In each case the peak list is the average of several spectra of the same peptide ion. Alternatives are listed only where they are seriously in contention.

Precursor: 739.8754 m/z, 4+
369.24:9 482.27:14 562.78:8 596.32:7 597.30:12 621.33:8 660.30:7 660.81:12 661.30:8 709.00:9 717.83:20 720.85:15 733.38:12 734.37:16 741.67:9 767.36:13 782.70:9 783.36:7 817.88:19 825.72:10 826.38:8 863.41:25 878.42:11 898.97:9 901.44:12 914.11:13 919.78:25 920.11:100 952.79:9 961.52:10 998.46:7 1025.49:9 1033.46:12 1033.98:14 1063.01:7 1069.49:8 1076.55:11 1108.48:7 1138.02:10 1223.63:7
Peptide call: VVGILEAHAADFVTVDVLDEEHN[Deamidated]HGLR, 99%
Chemical formula: C130H202N36O43; Cleavages seen: 17 of 26; Order taken from the database: G3-I4, L5-E6, V17-E20, H24-R27
Explained peaks:
920.11 y25+++
863.41 y7
717.83 y12++
817.88 y14++
734.37 y6
1033.98 y18++
482.27 y4
767.36 y13++
597.30 y5
1076.55 b11
825.72 b23+++
1138.02 y20++
961.52 b10
782.70 y21+++
1025.49 y18-NH3++
369.24 b4
1069.49 y19++
998.46 y17++
1223.63 b12
660.30 y11++

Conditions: In terms of species, the sample is from Zea mays. Fragmentation: CID.